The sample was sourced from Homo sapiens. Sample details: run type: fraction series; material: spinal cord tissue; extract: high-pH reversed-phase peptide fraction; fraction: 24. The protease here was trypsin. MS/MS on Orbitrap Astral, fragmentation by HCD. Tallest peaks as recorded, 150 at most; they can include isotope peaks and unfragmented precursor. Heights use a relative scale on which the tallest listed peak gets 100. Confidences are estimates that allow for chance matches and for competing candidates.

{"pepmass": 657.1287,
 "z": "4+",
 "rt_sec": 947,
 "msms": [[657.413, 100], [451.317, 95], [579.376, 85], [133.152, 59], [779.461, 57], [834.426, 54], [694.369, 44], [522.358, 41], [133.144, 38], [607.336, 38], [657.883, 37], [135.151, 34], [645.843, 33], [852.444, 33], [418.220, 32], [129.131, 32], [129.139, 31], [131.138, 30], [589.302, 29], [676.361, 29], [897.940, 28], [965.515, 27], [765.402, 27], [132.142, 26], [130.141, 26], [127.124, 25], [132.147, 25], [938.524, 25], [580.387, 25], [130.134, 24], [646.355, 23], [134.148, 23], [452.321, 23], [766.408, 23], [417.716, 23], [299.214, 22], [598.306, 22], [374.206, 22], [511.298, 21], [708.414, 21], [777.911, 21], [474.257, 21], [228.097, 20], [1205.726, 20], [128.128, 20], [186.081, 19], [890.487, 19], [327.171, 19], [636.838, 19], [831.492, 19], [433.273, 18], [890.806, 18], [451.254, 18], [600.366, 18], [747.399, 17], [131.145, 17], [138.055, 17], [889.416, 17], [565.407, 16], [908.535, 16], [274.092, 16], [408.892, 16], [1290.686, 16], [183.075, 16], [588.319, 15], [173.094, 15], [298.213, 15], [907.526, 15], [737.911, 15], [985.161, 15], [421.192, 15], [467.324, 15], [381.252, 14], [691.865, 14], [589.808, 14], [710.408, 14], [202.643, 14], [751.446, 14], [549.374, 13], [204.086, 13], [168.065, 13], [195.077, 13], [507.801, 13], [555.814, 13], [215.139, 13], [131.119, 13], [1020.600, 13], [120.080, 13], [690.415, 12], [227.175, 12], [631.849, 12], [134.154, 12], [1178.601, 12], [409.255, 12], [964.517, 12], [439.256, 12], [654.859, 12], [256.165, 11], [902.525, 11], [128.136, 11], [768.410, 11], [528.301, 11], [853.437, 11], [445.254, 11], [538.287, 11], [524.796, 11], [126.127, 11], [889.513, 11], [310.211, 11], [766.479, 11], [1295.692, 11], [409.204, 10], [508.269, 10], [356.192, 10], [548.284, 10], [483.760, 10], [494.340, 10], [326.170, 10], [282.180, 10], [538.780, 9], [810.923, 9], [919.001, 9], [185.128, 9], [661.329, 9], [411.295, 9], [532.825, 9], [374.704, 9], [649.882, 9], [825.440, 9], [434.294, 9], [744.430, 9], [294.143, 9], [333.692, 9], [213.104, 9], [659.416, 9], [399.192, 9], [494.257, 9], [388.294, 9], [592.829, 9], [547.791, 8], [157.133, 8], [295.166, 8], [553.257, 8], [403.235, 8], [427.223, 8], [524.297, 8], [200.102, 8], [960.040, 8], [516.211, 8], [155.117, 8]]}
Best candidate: [TMTpro]-QSSSASLETLLALLQAEGAK[TMTpro]
Match confidence: confident, 99%
Modifications: a TMTpro tag on the N-terminus and a TMTpro tag on K20 | Monoisotopic mass: 2624.4882 Da | Precursor error: -1.0 ppm | Explained intensity: 45% | Cleavages seen: 15 of 19 | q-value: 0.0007
Identified fragments: 451.317 y1+; 579.376 y3+; 133.152 tag reporter; 779.461 y5+; 834.426 b6-H2O+; 694.369 b4+; 522.358 y2+; 133.144 tag reporter; 607.336 b3+; 135.151 tag reporter; 852.444 b6+; 129.131 tag reporter; 129.139 tag reporter; 131.138 tag reporter; 676.361 b4-H2O+; 965.515 b7+; 765.402 b5+; 132.142 tag reporter; 130.141 tag reporter; 127.124 tag reporter; 132.147 tag reporter; 130.134 tag reporter; 134.148 tag reporter; 452.321 y1+ iso1; 766.408 b5+ iso1; 708.414 y4+; 128.128 tag reporter; 890.487 y6-NH3+; 433.273 b1+; 747.399 b5-H2O+; 131.145 tag reporter; 908.535 y6+ iso1; 1290.686 b10-H2O+; 298.213 LLA internal; 907.526 y6+; 1020.600 y7+; 690.415 y4-H2O+; 134.154 tag reporter; 1178.601 b9-NH3+; 128.136 tag reporter; 445.254 y6-H2O++; 126.127 tag reporter; 889.513 y6-H2O+; 766.479 y12++; 411.295 LLAL internal; 434.294 y1-NH3+; 659.416 y10++